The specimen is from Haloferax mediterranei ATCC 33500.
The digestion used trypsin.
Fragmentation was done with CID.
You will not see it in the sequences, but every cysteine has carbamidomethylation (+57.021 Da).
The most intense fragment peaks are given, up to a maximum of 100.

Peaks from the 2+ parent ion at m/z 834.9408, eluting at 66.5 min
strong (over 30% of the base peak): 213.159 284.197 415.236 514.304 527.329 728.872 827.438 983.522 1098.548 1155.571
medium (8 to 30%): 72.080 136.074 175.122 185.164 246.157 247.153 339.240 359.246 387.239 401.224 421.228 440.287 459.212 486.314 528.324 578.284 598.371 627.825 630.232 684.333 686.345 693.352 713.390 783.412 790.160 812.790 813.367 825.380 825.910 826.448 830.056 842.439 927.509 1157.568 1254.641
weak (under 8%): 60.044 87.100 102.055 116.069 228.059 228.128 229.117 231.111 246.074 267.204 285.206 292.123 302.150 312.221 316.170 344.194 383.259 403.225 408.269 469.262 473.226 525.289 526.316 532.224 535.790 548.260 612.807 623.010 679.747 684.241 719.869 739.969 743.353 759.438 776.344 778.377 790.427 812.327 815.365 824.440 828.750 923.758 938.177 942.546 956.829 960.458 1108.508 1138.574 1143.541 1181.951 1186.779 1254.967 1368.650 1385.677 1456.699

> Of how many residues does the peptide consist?
17 residues long.

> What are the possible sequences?
- LVAMVGDGVNDAPALAR: 0.99

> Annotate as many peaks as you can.
mz,ion
72.08,imm V
175.12,y1
185.16,a2
213.16,b2
246.16,y2
284.20,b3
302.15,VAM internal
359.25,y3
387.24,a4
415.24,b4
486.31,a5
514.30,b5
527.33,y5
578.28,y12++
598.37,y6
627.83,y13++
684.33,y14-H2O++
686.35,b7
693.35,y14++
713.39,y7
719.87,y15-H2O++
728.87,y15++
824.44,b9-H2O
827.44,y8
842.44,b9
983.52,y10
1098.55,y11
1155.57,y12
1254.64,y13
1368.65,y14-NH3
1385.68,y14
1456.70,y15